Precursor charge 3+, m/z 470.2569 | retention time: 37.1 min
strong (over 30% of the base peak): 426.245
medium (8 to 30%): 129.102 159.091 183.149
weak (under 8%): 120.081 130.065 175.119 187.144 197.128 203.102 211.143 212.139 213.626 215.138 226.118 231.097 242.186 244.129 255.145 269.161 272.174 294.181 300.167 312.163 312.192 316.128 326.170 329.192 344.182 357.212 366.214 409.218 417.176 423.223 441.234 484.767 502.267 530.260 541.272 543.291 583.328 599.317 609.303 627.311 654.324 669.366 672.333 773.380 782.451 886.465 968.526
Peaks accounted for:
175.119,y1 +R
272.174,y2 +P
329.192,y3 +G
426.245,y4 +P
213.626,y4^2
541.272,y5 +D
669.366,y6 +K
782.451,y7 +L
968.526,y8 +W
484.767,y8^2
211.143,b2 +PL
312.192,b3 +T
441.234,b4 +E
627.311,b5 +W
255.145,y2-NH3
312.163,y3-NH3
409.218,y4-NH3
294.181,b3-H2O
423.223,b4-H2O
609.303,b5-H2O
183.149,a2
599.317,a5
187.144,internal LT-CO
197.128,internal LT-H2O
203.102,internal TE-CO
215.138,internal LT
231.097,internal TE
242.186,internal LK
244.129,internal KD
300.167,internal WL
316.128,internal EW
326.170,internal LTE-H2O
344.182,internal LTE
357.212,internal LKD
417.176,internal TEW
530.260,internal LTEW
543.291,internal WLKD
159.091,immonium W
Proposed sequence: PLTEWLKDPGPR [almost certain, 99%]
Modifications: none | Formula: C65H101N17O18 | Monoisotopic mass: 1407.7510 Da | Bond coverage: 10 of 11 | Neutral mass: 1407.749 Da

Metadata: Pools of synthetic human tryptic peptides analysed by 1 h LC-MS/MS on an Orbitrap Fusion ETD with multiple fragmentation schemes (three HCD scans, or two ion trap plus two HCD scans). Sample details: run type: standard. Dissociation method: HCD. Material: synthetic peptides.